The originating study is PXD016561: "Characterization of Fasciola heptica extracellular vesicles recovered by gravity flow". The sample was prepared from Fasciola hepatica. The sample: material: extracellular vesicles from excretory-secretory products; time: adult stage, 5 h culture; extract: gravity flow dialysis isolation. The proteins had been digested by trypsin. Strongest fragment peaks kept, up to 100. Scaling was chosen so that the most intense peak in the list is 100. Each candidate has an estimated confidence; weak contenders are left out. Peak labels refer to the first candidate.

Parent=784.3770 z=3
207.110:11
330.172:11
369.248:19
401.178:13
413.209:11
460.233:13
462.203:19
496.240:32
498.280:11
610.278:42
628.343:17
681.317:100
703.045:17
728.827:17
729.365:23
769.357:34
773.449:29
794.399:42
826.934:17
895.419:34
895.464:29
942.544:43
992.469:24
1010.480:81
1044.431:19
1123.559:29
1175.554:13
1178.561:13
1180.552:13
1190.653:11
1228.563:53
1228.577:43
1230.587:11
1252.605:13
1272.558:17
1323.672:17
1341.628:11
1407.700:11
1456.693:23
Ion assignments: 496.240 [y4]; 610.278 [y5 +N]; 681.317 [y6 +A]; 794.399 [y7 +L]; 895.464 [y8 +T]; 1010.480 [y9 +D]; 1123.559 [y10 +L]; 1252.605 [y11 +E]; 769.357 [b7]; 1228.563 [b12]; 1341.628 [b13 +L]; 1456.693 [b14 +D]; 728.827 [b14^2]; 992.469 [y9-H2O]
Candidate: LANDAFHSATAELDTLANDSFK, probability 0.90
Error: +0.6 ppm
Share of listed intensity explained: 54%
Bonds covered: 9 of 21
Taxon: Fasciola hepatica
Stretches of unproven order: L1-H7, S8-A11, D19-K22